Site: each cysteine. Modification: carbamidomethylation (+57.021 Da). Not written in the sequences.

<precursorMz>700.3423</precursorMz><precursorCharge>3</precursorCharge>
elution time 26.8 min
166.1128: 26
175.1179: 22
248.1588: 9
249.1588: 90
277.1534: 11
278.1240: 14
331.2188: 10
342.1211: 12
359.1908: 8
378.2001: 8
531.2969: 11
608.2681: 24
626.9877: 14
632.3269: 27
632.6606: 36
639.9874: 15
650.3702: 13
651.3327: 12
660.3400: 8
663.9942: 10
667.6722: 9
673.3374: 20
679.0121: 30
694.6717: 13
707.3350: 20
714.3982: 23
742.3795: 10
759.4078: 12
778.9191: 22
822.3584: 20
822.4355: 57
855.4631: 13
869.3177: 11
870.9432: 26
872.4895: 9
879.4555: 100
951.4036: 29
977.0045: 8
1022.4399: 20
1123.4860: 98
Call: M(ox)GHNSEQSIQVIVEAERR - secure
PTMs: oxidation on M1; Elemental formula: C85H143N29O31S; Mass error: -8.3 ppm; Cleavages seen: 13 of 17; Organism: Flavobacterium johnsoniae
Peak identities: 166.1128 -> y2++, 175.1179 -> y1, 278.1240 -> b3-CH4SO, 331.2188 -> y2, 342.1211 -> b3, 531.2969 -> y4, 632.3269 -> y16+++, 632.6606 -> y16+++ iso1, 650.3702 -> y11++, 651.3327 -> y17+++, 660.3400 -> y5, 679.0121 -> prec-CH4SO+++, 694.6717 -> prec-NH3+++, 714.3982 -> y12++, 742.3795 -> y6-NH3, 759.4078 -> y6, 778.9191 -> y13++, 822.4355 -> y14++, 855.4631 -> y7-NH3, 869.3177 -> b8-H2O, 870.9432 -> y15-NH3++, 872.4895 -> y7, 879.4555 -> y15++

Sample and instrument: organism=Flavobacterium johnsoniae UW101. Recorded for this sample: strain: UW101; material: soluble fraction; extract: SDS-PAGE gel bands, trypsin digest. The digest was prepared with trypsin. The instrument was Orbitrap Fusion Lumos.